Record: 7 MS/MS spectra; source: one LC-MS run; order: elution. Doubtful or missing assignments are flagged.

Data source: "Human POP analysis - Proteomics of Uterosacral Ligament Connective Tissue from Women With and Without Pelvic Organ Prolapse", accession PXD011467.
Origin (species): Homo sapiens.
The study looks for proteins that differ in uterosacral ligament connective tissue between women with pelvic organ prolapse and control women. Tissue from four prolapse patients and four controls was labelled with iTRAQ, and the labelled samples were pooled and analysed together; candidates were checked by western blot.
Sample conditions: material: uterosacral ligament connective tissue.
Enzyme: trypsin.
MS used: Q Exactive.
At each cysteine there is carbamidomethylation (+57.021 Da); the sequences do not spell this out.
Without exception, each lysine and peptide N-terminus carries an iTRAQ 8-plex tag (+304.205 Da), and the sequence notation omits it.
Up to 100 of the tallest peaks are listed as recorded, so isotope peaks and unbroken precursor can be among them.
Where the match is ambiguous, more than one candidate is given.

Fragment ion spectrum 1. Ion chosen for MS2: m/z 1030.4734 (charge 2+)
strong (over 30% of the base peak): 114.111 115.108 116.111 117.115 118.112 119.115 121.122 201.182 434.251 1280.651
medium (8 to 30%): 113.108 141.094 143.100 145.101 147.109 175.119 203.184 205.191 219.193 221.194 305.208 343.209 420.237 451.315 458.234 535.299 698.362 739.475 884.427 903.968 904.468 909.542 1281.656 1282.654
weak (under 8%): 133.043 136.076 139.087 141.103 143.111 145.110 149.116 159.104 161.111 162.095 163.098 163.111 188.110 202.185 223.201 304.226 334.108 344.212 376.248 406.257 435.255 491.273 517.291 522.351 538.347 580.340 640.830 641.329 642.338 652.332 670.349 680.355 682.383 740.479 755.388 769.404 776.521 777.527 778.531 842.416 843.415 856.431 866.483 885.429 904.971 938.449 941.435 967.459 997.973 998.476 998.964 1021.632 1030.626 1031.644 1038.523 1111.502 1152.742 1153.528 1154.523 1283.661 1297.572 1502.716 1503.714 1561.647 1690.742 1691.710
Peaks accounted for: 451.32 -> y1 +K; 522.35 -> y2 +A; 682.38 -> y3 +C; 842.42 -> y4 +C; 434.25 -> b1 +E; 535.30 -> b2 +T; 698.36 -> b3 +Y; 755.39 -> b4 +G; 884.43 -> b5 +E; 1297.57 -> y9-CH4SO; 517.29 -> b2-H2O; 680.36 -> b3-H2O; 967.46 -> b6-CH4SO; 1153.53 -> b8-CH4SO; 406.26 -> a1; 856.43 -> a5; 997.97 -> p-CH4SO++; 334.11 -> int(GEM(ox)); 133.04 -> Imm-C(cam); 136.08 -> Imm-Y; 113.11 -> reporter; 114.11 -> reporter; 115.11 -> reporter; 116.11 -> reporter; 117.12 -> reporter; 118.11 -> reporter; 119.12 -> reporter; 121.12 -> reporter; 435.26 -> b1 13C; 843.42 -> y4 13C; 885.43 -> b5 13C; 998.48 -> p-CH4SO++ 13C; 1154.52 -> b8-CH4SO 13C
Best match: ETYGEM(ox)ADCCAK via the M+1 peak
P(correct): 99%
PTMs: oxidation on M6
Bonds covered: 9 of 11
Residues whose order the peaks leave open: M6-D8

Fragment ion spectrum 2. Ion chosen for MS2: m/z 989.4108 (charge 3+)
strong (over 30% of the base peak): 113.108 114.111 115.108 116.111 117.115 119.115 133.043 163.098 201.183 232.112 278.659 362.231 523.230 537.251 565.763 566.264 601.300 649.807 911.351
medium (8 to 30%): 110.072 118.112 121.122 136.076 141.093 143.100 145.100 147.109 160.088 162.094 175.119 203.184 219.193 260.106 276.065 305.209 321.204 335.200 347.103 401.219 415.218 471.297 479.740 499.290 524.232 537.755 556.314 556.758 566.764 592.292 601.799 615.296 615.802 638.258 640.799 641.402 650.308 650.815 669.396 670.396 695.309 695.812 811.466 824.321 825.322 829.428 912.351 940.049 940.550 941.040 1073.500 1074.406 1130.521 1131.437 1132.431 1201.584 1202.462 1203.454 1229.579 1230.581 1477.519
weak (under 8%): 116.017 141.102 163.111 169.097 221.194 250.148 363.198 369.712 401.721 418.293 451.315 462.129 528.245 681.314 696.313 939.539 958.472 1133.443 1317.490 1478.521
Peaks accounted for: 175.12 -> y1 +R; 363.20 -> y3 +ST; 523.23 -> y4 +C; 638.26 -> y5 +D; 824.32 -> y7 +GE; 911.35 -> y8 +S; 1074.41 -> y9 +Y; 1131.44 -> y10 +G; 1202.46 -> y11 +A; 1317.49 -> y12 +D; 1477.52 -> y13 +C; 362.23 -> b1 +G; 499.29 -> b2 +H; 250.15 -> b2++; 556.31 -> b3 +G; 278.66 -> b3++; 669.40 -> b4 +L; 335.20 -> b4++; 829.43 -> b5 +C; 415.22 -> b5++; 958.47 -> b6 +E; 479.74 -> b6++; 1073.50 -> b7 +D; 537.25 -> b7++; 1130.52 -> b8 +G; 565.76 -> b8++; 1229.58 -> b9 +V; 615.30 -> b9++; 695.31 -> b10++ +C; 528.25 -> b7-H2O++; 556.76 -> b8-H2O++; 471.30 -> a2; 641.40 -> a4; 1201.58 -> a9; 232.11 -> int(VC-CO); 260.11 -> int(VC); 276.07 -> int(CD); 347.10 -> int(CDA); 462.13 -> int(CEDG); 110.07 -> Imm-H; 133.04 -> Imm-C(cam); 136.08 -> Imm-Y; 113.11 -> reporter; 114.11 -> reporter; 115.11 -> reporter; 116.11 -> reporter; 117.12 -> reporter; 118.11 -> reporter; 119.12 -> reporter; 121.12 -> reporter; 524.23 -> y4 13C; 537.76 -> b7++ 13C; 566.26 -> b8++ 13C; 566.76 -> b8++ 13C2; 615.80 -> b9++ 13C; 670.40 -> b4 13C; 695.81 -> b10++ 13C; 696.31 -> b10++ 13C2; 825.32 -> y7 13C; 912.35 -> y8 13C; 1132.43 -> y10 13C; 1133.44 -> y10 13C2; 1230.58 -> b9 13C; 1478.52 -> y13 13C
Best match: GHGLCEDGVCVCDAGYSGEDCSTR via the M+1 peak
P(correct): 99%
PTMs: only the fixed ones
Bonds covered: 21 of 23
Residues whose order the peaks leave open: G18-E19, S22-T23

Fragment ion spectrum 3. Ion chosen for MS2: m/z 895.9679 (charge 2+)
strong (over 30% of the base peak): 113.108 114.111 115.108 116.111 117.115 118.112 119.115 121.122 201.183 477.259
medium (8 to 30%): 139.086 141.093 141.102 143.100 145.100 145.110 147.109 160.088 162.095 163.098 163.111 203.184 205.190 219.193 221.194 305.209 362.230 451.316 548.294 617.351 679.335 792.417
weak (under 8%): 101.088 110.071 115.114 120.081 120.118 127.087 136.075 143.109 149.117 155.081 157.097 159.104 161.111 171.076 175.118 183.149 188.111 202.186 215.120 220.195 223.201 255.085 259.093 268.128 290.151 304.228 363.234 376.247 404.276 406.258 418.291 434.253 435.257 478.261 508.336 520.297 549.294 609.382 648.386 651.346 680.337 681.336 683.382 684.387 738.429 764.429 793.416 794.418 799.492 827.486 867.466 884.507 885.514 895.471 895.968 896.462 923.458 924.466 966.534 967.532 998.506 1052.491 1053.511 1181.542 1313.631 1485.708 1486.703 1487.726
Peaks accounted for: 451.32 -> y1 +K; 508.34 -> y2 +G; 609.38 -> y3 +T; 738.43 -> y4 +E; 867.47 -> y5 +E; 998.51 -> y6 +M; 362.23 -> b1 +G; 477.26 -> b2 +D; 548.29 -> b3 +A; 679.34 -> b4 +M; 792.42 -> b5 +I; 923.46 -> b6 +M; 1052.49 -> b7 +E; 1181.54 -> b8 +E; 520.30 -> a3; 305.21 -> cleaved tag; 113.11 -> reporter; 114.11 -> reporter; 115.11 -> reporter; 115.11 -> reporter; 116.11 -> reporter; 117.12 -> reporter; 118.11 -> reporter; 119.12 -> reporter; 120.12 -> reporter; 121.12 -> reporter; 363.23 -> b1 13C; 478.26 -> b2 13C; 549.29 -> b3 13C; 680.34 -> b4 13C; 681.34 -> b4 13C2; 793.42 -> b5 13C; 794.42 -> b5 13C2; 924.47 -> b6 13C
Best match: GDAMIMEETGK via the M+1 peak
P(correct): 99%
PTMs: only the fixed ones
Bonds covered: 10 of 10
Residues whose order the peaks leave open: none

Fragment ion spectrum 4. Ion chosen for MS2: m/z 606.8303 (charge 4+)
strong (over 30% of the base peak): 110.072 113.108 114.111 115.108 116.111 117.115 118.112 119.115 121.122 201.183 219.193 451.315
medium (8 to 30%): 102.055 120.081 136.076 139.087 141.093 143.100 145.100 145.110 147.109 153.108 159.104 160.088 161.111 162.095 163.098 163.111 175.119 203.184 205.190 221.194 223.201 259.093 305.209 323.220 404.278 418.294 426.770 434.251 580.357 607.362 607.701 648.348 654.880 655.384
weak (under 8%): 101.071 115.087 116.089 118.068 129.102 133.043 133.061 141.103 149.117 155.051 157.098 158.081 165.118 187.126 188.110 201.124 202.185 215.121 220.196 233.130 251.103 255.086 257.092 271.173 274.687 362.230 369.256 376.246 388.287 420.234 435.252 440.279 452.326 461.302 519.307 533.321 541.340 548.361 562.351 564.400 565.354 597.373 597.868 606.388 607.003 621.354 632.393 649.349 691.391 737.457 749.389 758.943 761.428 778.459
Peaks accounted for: 451.32 -> y1 +K; 580.36 -> y2 +Q(deam); 434.25 -> b1 +E; 533.32 -> b2 +V; 648.35 -> b3 +D; 761.43 -> b4 +L; 597.37 -> b5++ +K; 654.88 -> b6++ +D; 691.39 -> y3-NH3; 101.07 -> Imm-Q; 102.06 -> Imm-E; 136.08 -> Imm-Y; 305.21 -> cleaved tag; 113.11 -> reporter; 114.11 -> reporter; 115.11 -> reporter; 116.11 -> reporter; 117.12 -> reporter; 118.11 -> reporter; 119.12 -> reporter; 121.12 -> reporter; 435.25 -> b1 13C; 649.35 -> b3 13C; 655.38 -> b6++ 13C
Best match: EVDLKDYEDQQ(deam)K via the M+1 peak
P(correct): 90%
PTMs: deamidation on Q11
Bonds covered: 8 of 11
Residues whose order the peaks leave open: Y7-Q10

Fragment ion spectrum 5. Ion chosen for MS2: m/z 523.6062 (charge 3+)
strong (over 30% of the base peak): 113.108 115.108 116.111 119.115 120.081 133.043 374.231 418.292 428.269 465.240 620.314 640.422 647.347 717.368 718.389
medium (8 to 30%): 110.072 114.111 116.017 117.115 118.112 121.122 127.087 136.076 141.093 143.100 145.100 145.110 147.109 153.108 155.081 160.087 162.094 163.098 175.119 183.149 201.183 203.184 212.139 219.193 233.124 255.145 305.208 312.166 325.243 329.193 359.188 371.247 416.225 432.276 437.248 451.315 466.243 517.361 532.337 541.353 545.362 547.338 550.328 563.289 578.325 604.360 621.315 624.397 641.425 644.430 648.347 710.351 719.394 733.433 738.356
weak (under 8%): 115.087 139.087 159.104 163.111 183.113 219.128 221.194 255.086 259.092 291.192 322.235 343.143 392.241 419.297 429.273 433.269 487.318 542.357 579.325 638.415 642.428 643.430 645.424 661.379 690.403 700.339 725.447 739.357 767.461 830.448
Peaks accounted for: 175.12 -> y1 +R; 329.19 -> y3 +GP; 416.23 -> y4 +S; 563.29 -> y5 +F; 620.31 -> y6 +G; 717.37 -> y7 +P; 359.19 -> y7++; 830.45 -> y8 +L; 465.24 -> b1 +C; 578.33 -> b2 +L; 738.36 -> b3 +C; 255.15 -> y2-NH3; 312.17 -> y3-NH3; 700.34 -> y7-NH3; 437.25 -> a1; 550.33 -> a2; 710.35 -> a3; 133.04 -> Imm-C(cam); 113.11 -> reporter; 114.11 -> reporter; 115.11 -> reporter; 116.11 -> reporter; 117.12 -> reporter; 118.11 -> reporter; 119.12 -> reporter; 121.12 -> reporter; 466.24 -> b1 13C; 579.33 -> b2 13C; 621.32 -> y6 13C; 739.36 -> b3 13C
Best match: CLCLPGFSGPR via the M+1 peak
P(correct): 99%
PTMs: only the fixed ones
Bonds covered: 9 of 10
Residues whose order the peaks leave open: G9-P10

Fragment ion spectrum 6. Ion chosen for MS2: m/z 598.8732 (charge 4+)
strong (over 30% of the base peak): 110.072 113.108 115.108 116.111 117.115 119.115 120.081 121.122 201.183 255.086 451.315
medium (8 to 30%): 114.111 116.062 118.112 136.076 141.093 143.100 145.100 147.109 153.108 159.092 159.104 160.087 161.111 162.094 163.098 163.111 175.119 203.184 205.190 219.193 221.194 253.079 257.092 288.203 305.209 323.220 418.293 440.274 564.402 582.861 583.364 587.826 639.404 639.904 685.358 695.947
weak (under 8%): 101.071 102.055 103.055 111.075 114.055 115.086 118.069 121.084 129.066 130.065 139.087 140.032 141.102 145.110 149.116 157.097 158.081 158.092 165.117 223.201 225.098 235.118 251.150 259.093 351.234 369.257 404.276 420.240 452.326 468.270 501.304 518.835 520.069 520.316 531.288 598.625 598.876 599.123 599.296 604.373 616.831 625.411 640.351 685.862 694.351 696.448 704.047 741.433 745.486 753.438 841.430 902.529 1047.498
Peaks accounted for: 451.32 -> y1 +K; 564.40 -> y2 +L; 351.23 -> y3++ +H; 902.53 -> y6 +GGS; 501.30 -> y7++ +V; 369.26 -> b1++ +K; 518.84 -> b4++ +GLE; 582.86 -> b5++ +Q; 639.40 -> b6++ +L; 695.95 -> b7++ +L; 745.49 -> b8++ +V; 598.63 -> p++++; 101.07 -> Imm-Q; 102.06 -> Imm-E; 110.07 -> Imm-H; 113.11 -> reporter; 114.11 -> reporter; 115.11 -> reporter; 116.11 -> reporter; 117.12 -> reporter; 118.11 -> reporter; 119.12 -> reporter; 121.12 -> reporter; 111.08 -> Imm-H 13C; 583.36 -> b5++ 13C; 598.88 -> p++++ 13C; 599.12 -> p++++ 13C2; 639.90 -> b6++ 13C; 696.45 -> b7++ 13C
Best match: KGLEQLLVGGSHLK via the M+1 peak
P(correct): 99%
PTMs: only the fixed ones
Bonds covered: 9 of 13
Residues whose order the peaks leave open: G2-E4, G9-S11

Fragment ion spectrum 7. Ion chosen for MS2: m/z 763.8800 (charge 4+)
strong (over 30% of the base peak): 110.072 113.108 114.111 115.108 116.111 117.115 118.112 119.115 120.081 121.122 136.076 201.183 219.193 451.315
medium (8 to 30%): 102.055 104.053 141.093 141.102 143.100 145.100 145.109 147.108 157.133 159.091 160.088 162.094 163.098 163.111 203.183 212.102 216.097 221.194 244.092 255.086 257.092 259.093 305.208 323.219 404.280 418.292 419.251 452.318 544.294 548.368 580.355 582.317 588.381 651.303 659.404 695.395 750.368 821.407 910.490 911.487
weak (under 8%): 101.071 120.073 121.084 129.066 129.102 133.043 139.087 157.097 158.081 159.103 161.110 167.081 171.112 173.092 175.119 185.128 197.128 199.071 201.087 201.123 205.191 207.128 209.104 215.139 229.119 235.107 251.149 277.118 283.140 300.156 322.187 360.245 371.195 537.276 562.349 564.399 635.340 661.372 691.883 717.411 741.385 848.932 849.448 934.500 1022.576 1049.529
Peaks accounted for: 451.32 -> y1 +K; 548.37 -> y2 +P; 419.25 -> b1 +N; 582.32 -> b2 +Y; 695.40 -> b3 +I; 910.49 -> b5 +SQ; 659.40 -> y3-NH3; 101.07 -> Imm-Q; 102.06 -> Imm-E; 104.05 -> Imm-M; 110.07 -> Imm-H; 136.08 -> Imm-Y; 305.21 -> cleaved tag; 113.11 -> reporter; 114.11 -> reporter; 115.11 -> reporter; 116.11 -> reporter; 117.12 -> reporter; 118.11 -> reporter; 119.12 -> reporter; 121.12 -> reporter; 452.32 -> y1 13C; 911.49 -> b5 13C
Best match: NYISQYSEIAIQMMMHMQPK via the M+1 peak
P(correct): 20%
Other possibilities: NYISQYSEIAIQ(deam)MMMHMQPK 15%; NYISQYSEIAIQMMMHMQ(deam)PK 5%; another sequence or form 60%
A deamidated peptide is hard to tell from a heavier isotope of the unmodified one.